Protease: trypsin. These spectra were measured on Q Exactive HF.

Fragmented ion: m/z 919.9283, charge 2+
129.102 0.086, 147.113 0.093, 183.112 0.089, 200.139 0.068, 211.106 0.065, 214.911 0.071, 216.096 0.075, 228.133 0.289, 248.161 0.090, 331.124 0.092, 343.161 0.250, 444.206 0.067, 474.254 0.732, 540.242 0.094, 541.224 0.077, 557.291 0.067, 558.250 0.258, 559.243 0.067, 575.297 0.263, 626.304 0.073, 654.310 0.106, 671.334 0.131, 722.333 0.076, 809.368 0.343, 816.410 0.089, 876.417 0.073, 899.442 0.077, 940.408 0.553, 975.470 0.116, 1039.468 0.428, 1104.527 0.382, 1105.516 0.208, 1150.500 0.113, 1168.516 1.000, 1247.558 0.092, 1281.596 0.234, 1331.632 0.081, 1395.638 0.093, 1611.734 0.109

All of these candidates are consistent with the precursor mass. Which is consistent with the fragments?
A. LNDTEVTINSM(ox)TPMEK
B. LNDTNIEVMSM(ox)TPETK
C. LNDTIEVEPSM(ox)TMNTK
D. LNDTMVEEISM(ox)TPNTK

B, namely LNDTNIEVMSM(ox)TPETK. For the b and y ions, the match counts are 6 for A, 18 for B, 8 for C and 7 for D.

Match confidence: firm
Fragment ions: 129.102 [y1-H2O+] | 147.113 [y1+] | 200.139 [a2+] | 211.106 [b2-NH3+] | 216.096 [internal-TN] | 228.133 [b2+] | 248.161 [y2+] | 331.124 [internal-NDT] | 343.161 [b3+] | 444.206 [b4+] | 474.254 [y4+] | 540.242 [b5-H2O+] | 541.224 [b5-NH3+] | 557.291 [y5-H2O+] | 558.250 [b5+] | 575.297 [y5+] | 654.310 [b6-NH3+] | 671.334 [b6+] | 722.333 [y6+] | 809.368 [y7+] | 899.442 [b8+] | 940.408 [y8+] | 975.470 [y9-CH4SO+] | 1039.468 [y9+] | 1104.527 [y10-CH4SO+] | 1150.500 [y10-H2O+] | 1168.516 [y10+] | 1281.596 [y11+] | 1395.638 [y12+] | 1611.734 [y14+]